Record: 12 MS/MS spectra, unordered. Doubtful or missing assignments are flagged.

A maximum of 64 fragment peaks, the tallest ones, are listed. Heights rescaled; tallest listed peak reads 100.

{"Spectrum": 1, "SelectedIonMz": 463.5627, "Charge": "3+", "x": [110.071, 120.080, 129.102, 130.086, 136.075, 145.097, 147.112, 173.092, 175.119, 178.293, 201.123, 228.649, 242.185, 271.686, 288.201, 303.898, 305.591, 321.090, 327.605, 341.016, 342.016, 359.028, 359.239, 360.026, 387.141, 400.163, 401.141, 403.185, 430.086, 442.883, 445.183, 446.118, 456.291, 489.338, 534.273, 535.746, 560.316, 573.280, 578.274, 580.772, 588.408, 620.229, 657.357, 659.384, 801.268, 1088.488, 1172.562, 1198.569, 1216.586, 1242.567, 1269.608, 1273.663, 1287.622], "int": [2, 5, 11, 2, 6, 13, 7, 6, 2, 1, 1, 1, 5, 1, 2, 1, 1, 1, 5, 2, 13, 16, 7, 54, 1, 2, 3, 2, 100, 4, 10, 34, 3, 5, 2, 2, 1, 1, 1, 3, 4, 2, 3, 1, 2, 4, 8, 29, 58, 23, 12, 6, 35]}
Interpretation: TAAENEFVTLKK and a calcium ion in place of two protons (+37.947 Da), position not fixed by the fragments - 0.90
Peak identities: 147.11: y1 | 489.34: y4 | 588.41: y5 | 573.28: y9²⁺ | 1216.59: y10 | 1287.62: y11 | 173.09: b2 | 801.27: b7 | 1242.57: b11 | 129.10: y1-H2O | 130.09: y1-NH3 | 359.24: y6-H2O²⁺ | 1198.57: y10-H2O | 1269.61: y11-H2O | 145.10: a2 | 120.08: F immonium

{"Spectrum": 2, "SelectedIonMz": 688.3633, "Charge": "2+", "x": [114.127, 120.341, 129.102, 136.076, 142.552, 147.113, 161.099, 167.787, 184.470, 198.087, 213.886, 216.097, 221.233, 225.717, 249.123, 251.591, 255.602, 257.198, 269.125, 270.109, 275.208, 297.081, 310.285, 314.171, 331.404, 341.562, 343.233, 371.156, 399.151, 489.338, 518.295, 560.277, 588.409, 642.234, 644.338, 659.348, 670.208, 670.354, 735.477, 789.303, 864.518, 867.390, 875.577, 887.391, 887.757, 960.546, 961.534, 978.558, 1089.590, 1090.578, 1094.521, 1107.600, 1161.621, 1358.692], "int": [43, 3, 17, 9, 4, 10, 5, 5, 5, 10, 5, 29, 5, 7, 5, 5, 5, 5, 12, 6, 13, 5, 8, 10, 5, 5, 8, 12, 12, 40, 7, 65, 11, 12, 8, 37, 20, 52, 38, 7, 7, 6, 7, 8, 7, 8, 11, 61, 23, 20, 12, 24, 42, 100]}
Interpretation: T[-18.0106]NAENEFVTIKK - 0.55
Peak identities: 147.11: y1 | 275.21: y2 | 489.34: y4 | 588.41: y5 | 735.48: y6 | 864.52: y7 | 978.56: y8 | 1107.60: y9 | 198.09: b2 | 269.13: b3 | 887.39: b8 | 129.10: y1-H2O | 257.20: y2-H2O | 960.55: y8-H2O | 961.53: y8-NH3 | 1089.59: y9-H2O | 1090.58: y9-NH3 | 1161.62: y10-NH3 | 343.23: int(TIK)

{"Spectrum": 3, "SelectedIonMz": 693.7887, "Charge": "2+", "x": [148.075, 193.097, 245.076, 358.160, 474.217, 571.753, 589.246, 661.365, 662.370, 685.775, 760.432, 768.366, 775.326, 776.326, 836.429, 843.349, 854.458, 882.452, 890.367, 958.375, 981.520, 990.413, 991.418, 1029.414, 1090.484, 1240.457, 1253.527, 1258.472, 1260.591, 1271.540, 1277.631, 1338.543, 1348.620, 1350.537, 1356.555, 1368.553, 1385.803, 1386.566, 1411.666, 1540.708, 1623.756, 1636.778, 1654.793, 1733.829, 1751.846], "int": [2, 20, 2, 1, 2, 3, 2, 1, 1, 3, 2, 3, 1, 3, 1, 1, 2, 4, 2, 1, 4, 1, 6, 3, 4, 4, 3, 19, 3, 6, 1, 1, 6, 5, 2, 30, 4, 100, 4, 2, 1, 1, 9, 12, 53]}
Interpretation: DELADEIANSSGK with a calcium ion in place of two protons (+37.947 Da); the site is not settled - 0.40
Peak identities: 843.35: y8 | 958.38: y9 | 1029.41: y10 | 571.75: y11²⁺ | 1271.54: y12 | 245.08: b2 | 358.16: b3 | 1240.46: b12 | 1253.53: y12-H2O | 1386.57: prec

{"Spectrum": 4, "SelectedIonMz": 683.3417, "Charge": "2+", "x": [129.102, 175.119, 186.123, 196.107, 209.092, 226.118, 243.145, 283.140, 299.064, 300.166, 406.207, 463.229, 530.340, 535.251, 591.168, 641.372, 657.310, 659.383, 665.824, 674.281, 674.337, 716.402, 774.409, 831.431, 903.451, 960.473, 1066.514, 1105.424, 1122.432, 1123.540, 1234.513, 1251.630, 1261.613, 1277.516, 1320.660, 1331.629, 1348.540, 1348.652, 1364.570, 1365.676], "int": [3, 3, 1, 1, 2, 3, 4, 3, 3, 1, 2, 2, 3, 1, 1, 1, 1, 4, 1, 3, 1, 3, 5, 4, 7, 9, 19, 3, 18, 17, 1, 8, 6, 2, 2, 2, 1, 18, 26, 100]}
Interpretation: NK[+57.0215]YEDEINKR - 0.35; else [+57.0215]-NKYEDEINKR - 0.15; else NKYED[+57.0215]EINKR - 0.10; else NKYE[+57.0215]DEINKR - 0.10
Peak identities for the leading candidate: 175.12: y1 | 530.34: y4 | 659.38: y5 | 774.41: y6 | 903.45: y7 | 1066.51: y8 | 1251.63: y9 | 300.17: b2 | 463.23: b3 | 641.37: y5-H2O | 283.14: b2-NH3 | 674.34: prec-H2O²⁺ | 1365.68: prec

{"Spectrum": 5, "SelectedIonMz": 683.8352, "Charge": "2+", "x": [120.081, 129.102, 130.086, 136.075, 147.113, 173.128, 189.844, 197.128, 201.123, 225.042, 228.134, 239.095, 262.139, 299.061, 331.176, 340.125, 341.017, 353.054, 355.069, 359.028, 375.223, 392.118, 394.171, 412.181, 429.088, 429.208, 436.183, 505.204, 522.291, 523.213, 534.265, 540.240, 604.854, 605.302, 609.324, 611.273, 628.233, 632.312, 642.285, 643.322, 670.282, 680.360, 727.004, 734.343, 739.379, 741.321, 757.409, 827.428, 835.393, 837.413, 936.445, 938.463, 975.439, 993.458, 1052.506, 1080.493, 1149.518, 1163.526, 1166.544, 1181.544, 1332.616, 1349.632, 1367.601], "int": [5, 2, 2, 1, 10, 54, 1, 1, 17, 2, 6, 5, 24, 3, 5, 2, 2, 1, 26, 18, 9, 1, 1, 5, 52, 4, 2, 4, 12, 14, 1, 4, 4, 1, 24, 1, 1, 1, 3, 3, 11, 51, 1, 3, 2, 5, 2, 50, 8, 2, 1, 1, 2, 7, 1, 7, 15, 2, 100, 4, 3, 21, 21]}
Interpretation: SLNNQ[-17.0265]FASFIDK - 0.35; else SLNN[-17.0265]QFASFIDK - 0.25; else SLN[-17.0265]NQFASFIDK - 0.15
Peak identities for the leading candidate: 147.11: y1 | 262.14: y2 | 375.22: y3 | 522.29: y4 | 609.32: y5 | 680.36: y6 | 827.43: y7 | 938.46: y8 | 1052.51: y9 | 1166.54: y10 | 201.12: b2 | 429.21: b4 | 540.24: b5 | 129.10: y1-H2O | 130.09: y1-NH3 | 1149.52: y10-NH3 | 412.18: b4-NH3 | 523.21: b5-NH3 | 670.28: b6-NH3 | 741.32: b7-NH3 | 173.13: a2 | 228.13: int(LN) | 340.13: int(NNQ[-17.0265]) | 120.08: F immonium

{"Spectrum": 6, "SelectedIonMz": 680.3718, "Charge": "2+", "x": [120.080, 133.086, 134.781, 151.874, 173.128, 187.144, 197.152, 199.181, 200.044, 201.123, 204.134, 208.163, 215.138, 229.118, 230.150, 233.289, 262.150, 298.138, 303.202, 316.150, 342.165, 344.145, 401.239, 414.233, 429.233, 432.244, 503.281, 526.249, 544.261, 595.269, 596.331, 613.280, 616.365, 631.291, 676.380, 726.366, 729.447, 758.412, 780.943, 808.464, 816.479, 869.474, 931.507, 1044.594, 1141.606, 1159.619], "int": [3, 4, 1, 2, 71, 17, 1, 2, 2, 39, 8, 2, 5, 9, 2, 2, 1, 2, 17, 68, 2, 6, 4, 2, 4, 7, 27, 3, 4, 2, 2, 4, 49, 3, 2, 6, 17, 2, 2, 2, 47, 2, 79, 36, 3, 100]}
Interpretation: none found

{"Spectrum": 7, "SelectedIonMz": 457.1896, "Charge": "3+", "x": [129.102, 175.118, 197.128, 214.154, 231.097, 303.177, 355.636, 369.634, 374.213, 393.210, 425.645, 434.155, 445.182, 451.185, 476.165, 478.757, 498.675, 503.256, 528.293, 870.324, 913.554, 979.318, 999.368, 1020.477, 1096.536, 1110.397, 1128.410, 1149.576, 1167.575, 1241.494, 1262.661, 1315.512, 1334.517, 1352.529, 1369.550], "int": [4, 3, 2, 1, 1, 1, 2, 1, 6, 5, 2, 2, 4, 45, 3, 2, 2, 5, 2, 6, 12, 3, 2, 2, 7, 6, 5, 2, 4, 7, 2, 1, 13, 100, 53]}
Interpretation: QLEEAEEEAQR with a calcium ion in place of two protons (+37.947 Da); the site is not settled - 0.90
Protein match: Myosin-9 (Myh9, Q8VDD5)
Peak identities: 175.12: y1 | 303.18: y2 | 374.21: y3 | 503.26: y4 | 870.32: y7 | 999.37: y8 | 1128.41: y9 | 1241.49: y10 | 1110.40: y9-H2O | 979.32: b8-NH3 | 214.15: a2 | 451.19: prec-H2O³⁺ | 1369.55: prec

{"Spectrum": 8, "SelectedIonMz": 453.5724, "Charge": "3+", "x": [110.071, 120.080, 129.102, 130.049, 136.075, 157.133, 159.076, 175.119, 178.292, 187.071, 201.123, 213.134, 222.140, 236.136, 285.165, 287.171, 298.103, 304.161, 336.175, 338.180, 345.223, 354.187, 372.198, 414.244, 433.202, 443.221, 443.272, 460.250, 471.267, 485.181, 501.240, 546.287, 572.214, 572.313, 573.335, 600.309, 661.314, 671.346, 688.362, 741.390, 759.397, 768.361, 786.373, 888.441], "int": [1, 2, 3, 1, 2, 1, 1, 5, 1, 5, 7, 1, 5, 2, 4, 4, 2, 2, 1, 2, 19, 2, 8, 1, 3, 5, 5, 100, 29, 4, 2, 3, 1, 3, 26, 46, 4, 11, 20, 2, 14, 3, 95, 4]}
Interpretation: MDLEPTVIDGIR - 0.55
Peak identities: 175.12: y1 | 345.22: y3 | 460.25: y4 | 573.34: y5 | 287.17: y5²⁺ | 786.37: b7 | 443.22: y4-NH3 | 768.36: b7-H2O | 201.12: int(TV)

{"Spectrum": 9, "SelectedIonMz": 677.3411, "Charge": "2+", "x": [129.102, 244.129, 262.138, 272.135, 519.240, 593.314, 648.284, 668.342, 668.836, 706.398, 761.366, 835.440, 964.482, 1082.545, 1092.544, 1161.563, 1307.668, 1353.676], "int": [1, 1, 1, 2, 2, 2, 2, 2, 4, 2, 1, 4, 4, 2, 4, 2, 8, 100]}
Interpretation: RDHALLEEQS[+27.9949]K - 0.90
Precursor mass error: -0.6 ppm
Cleavages seen: 6 of 10
Protein match: Alpha-actinin-4 (Actn4, P57780)
Residues the ladder does not order: R1-D2, H3-L5, S10-K11
Peak identities: 262.14: y2 | 519.24: y4 | 648.28: y5 | 761.37: y6 | 1082.55: y9 | 272.14: b2 | 593.31: b5 | 706.40: b6 | 835.44: b7 | 964.48: b8 | 1092.54: b9 | 129.10: y1-H2O | 244.13: y2-H2O | 1353.68: prec

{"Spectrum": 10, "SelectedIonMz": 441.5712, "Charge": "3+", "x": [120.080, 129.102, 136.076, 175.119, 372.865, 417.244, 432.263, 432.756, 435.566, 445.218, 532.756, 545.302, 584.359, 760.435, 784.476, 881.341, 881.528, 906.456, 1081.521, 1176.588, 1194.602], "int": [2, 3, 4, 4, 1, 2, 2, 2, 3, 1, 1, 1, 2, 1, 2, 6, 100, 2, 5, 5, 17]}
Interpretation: KLVIIEGDLER plus a calcium ion in place of two protons (+37.947 Da), site not determined - 0.40
Peak identities: 175.12: y1 | 417.24: y3 | 1081.52: y9 | 1194.60: y10 | 906.46: b8 | 532.76: y9-NH3²⁺ | 1176.59: y10-H2O | 445.22: b8-NH3²⁺ | 435.57: prec-H2O³⁺

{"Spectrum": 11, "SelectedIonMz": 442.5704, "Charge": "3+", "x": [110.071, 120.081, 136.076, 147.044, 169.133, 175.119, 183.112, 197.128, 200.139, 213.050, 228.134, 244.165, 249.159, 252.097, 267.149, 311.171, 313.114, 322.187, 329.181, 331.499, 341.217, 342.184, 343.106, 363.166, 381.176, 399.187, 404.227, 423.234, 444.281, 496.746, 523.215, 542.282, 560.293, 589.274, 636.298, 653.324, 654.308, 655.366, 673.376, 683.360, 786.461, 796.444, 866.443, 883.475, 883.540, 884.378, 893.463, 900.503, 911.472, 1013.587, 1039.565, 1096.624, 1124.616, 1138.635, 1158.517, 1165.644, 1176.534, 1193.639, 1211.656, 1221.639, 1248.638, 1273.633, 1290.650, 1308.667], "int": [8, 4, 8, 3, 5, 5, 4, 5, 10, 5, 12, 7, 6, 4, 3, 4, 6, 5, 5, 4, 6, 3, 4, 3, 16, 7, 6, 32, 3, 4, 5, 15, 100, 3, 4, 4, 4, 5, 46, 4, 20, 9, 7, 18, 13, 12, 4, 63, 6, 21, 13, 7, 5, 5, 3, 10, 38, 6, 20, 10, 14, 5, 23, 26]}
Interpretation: DNT[-18.0106]INLIHTFR - 0.90
Precursor mass error: +0.4 ppm
Cleavages seen: 10 of 10
Protein match: Actin-related protein 2/3 complex subunit 2 (Arpc2, Q9CVB6)
Residues the ladder does not order: none
Peak identities: 175.12: y1 | 322.19: y2 | 423.23: y3 | 560.29: y4 | 673.38: y5 | 786.46: y6 | 900.50: y7 | 1013.59: y8 | 1096.62: y9 | 404.23: y10³⁺ | 313.11: b3 | 653.32: b6 | 542.28: y4-H2O | 655.37: y5-H2O | 883.48: y7-NH3 | 1193.64: y10-NH3 | 213.05: b2-NH3 | 523.22: b5-NH3 | 636.30: b6-NH3 | 169.13: int(T[-18.0106]I-CO) | 197.13: int(T[-18.0106]I) | 200.14: int(IN-CO) | 228.13: int(IN) | 311.17: int(NT[-18.0106]I) | 341.22: int(INL) | 110.07: H immonium | 120.08: F immonium

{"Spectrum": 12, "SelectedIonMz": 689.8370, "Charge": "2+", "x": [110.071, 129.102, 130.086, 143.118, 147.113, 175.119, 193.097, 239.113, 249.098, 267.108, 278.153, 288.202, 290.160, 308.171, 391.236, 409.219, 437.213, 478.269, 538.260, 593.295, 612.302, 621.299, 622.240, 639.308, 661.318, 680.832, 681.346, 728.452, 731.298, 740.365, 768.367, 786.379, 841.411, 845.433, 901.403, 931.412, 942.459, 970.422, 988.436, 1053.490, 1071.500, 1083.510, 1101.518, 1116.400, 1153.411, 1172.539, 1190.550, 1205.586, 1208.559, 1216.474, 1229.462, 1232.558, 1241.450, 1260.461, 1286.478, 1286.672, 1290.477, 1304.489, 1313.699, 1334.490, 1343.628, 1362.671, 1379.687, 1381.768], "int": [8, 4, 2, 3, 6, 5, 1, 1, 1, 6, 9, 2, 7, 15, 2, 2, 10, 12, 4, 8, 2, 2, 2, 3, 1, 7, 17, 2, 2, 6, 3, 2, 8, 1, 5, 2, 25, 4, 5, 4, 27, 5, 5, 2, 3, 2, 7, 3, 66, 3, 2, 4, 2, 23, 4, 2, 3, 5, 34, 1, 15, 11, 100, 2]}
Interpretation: GIHETTFN[+0.9840]SIMK - 0.99
Precursor mass error: -0.3 ppm
Cleavages seen: 10 of 11
Residues the ladder does not order: G1-I2
Peak identities: 147.11: y1 | 278.15: y2 | 391.24: y3 | 478.27: y4 | 593.30: y5 | 740.37: y6 | 841.41: y7 | 942.46: y8 | 1071.50: y9 | 1208.56: y10 | 308.17: b3 | 437.21: b4 | 538.26: b5 | 639.31: b6 | 786.38: b7 | 901.40: b8 | 988.44: b9 | 1101.52: b10 | 1232.56: b11 | 129.10: y1-H2O | 130.09: y1-NH3 | 1053.49: y9-H2O | 1190.55: y10-H2O | 290.16: b3-H2O | 621.30: b6-H2O | 768.37: b7-H2O | 970.42: b9-H2O | 1083.51: b10-H2O | 143.12: a2 | 409.22: a4 | 680.83: prec-H2O²⁺ | 239.11: int(HE-CO) | 249.10: int(HE-H2O) | 267.11: int(HE) | 110.07: H immonium

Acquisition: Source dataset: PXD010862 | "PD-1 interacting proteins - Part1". Sample from Mus musculus. Proteins were digested with trypsin. Instrument for these spectra: Orbitrap Fusion Lumos. Processing: isotope clusters collapsed and converted to charge 1; other peaks left as measured.